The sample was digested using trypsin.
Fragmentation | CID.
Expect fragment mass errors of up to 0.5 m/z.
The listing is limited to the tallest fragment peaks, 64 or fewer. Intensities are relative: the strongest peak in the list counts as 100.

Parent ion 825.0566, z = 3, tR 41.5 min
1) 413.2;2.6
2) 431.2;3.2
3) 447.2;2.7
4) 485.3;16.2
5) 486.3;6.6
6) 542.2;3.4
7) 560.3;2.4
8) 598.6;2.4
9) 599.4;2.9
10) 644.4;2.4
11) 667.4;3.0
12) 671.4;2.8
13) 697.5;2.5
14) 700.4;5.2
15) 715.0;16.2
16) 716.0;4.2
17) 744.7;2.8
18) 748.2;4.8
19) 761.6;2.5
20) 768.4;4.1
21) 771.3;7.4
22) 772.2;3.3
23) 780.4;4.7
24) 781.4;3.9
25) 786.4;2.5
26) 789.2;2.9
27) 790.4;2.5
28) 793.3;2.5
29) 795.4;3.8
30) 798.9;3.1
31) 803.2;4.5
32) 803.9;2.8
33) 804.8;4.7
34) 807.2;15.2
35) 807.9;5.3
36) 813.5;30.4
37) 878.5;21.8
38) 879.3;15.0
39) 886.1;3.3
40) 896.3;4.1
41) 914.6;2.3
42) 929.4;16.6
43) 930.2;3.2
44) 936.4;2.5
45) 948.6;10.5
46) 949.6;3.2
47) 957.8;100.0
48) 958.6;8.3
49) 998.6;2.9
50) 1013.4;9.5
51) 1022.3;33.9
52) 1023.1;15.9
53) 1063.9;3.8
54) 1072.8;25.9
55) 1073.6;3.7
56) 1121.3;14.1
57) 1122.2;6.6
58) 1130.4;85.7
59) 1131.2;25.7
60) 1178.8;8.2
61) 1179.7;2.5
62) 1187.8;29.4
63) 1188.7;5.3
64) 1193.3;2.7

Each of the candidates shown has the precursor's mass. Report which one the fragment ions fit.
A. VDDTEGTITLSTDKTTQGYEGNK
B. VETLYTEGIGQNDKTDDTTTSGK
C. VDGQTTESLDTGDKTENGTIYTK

A

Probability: 99%
Annotated peaks:
mz,ion
957.8,y18(2+)
1130.4,y21(2+)
1022.3,y19(2+)
1187.8,y22(2+)
1072.8,y20(2+)
878.5,y16(2+) or y8-18
929.4,y17(2+)
715.0,y13(2+)
1121.3,y21-18(2+) or y21-17(2+)
948.6,y18-18(2+)
1178.8,y22-18(2+)
771.3,y14(2+)
896.3,y8
795.4,y7
431.2,b4
667.4,y6
671.4,y12(2+)
447.2,y4
413.2,b4-18
560.3,b5